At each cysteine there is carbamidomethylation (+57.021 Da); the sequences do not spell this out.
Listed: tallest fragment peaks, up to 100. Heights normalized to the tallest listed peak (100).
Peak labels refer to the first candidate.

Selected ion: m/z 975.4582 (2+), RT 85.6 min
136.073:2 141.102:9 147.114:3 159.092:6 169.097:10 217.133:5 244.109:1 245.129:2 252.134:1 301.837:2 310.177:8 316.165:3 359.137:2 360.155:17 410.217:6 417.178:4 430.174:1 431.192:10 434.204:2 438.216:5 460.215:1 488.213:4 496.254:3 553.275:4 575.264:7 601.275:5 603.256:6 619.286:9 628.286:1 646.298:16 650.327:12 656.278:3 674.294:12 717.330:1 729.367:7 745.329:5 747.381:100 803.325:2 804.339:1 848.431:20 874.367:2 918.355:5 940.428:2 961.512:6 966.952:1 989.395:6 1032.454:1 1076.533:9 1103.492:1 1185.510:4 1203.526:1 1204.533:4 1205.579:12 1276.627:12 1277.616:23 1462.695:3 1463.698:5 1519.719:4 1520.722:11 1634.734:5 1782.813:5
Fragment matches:
136.07	imm(Y)
141.10	a2
147.11	y1
159.09	imm(W)
169.10	b2
217.13	internal PF-CO
244.11	internal GW
245.13	internal PF
252.13	internal PPG
310.18	y2
316.17	b3
359.14	internal DGW
360.16	internal PFD
417.18	internal PFDG
430.17	internal DGWA
431.19	b4
438.22	internal PPGW
460.22	a5
488.21	b5
496.25	y3
553.28	y4
601.28	internal PPGWY
603.26	internal PFDGW
646.30	a6
650.33	y5
656.28	b6-H2O
674.29	b6
717.33	a7
745.33	b7
747.38	y6
848.43	y7
874.37	b8
961.51	y8
966.95	precursor-NH3^2+
989.40	b9
1076.53	y9
1185.51	b11-H2O
1203.53	b11
1205.58	y10
1276.63	y11
1462.70	y12
1463.70	y12 iso1
1519.72	y13
1634.73	y14
Assignment: APFDGWAEDITPPGWYK
Reliability: near certain
Lower-ranked matches: none
Modifications: none
Matched intensity: 80%
Backbone bonds with an ion: 15 of 16
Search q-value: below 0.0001
Source protein: Bilirubin oxidase (SMACR_07604, A0A8S9A408)
Protein positions: 127-143
Stretches of unproven order: A1-P2

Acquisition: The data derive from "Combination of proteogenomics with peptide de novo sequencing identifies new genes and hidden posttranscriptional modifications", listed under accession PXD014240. The sample is from Sordaria macrospora. Sample conditions: strain: R19027 (wild type); genotype: wild type; genome: PRJNA391581; material: mycelium; time: 7 days; medium: BMM liquid medium; method: trypsin digestion, pH 8. Cleaved with trypsin.